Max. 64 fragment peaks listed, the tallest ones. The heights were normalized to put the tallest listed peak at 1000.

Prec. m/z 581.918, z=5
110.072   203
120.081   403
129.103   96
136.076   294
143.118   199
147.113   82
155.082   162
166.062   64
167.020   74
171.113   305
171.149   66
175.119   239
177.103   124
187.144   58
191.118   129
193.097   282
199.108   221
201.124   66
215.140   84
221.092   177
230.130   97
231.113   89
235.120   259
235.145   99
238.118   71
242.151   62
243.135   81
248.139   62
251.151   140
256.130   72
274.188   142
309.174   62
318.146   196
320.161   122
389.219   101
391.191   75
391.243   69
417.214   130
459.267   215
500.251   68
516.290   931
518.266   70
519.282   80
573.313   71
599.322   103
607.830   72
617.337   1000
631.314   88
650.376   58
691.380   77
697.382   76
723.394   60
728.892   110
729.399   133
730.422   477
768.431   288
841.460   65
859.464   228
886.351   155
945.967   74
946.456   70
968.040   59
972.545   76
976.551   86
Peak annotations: y1+ +R at 175.12, y2+ +V at 274.19, y4+ +GQ at 459.27, y5+ +G at 516.29, y6++ +T at 309.17, y7+ +I at 730.42, y8+ +E at 859.46, y9+ +L at 972.55, b2+ +TP at 199.11, b3+ +G at 256.13, b5+ +YV at 518.27, b6+ +V at 617.34, y8-H2O+ at 841.46, b3-H2O+ at 238.12, b5-H2O+ at 500.25, b6-H2O+ at 599.32, a2+ at 171.11, internal PG at 155.08, internal IT-CO at 187.14, internal GY-CO at 193.10, internal VT at 201.12, internal IT at 215.14, internal GY at 221.09, internal PH at 235.12, internal LE at 243.14, internal HL at 251.15, internal PGY at 318.15, internal GYV at 320.16, internal PGYV at 417.21, imm(H) at 110.07, imm(Y) at 136.08
Possible sequences:
1) TPGYVVTPHTM(ox)NLLKQHLEITGGQVR - very likely
Molecular formula: C128H209N37O38S
Theoretical neutral mass: 2904.5280 Da
Intensity explained: 66%
Cleavages seen: 12 of 25
Protein: Glutamine--tRNA ligase (QARS1, P47897)
Observed mass: 2904.554 Da
Order not shown by the fragments: T1-P2, Y4-V5, T7-H17, G23-Q24

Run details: Organism: Homo sapiens. The protease used was trypsin. The peptide ions were fragmented by HCD.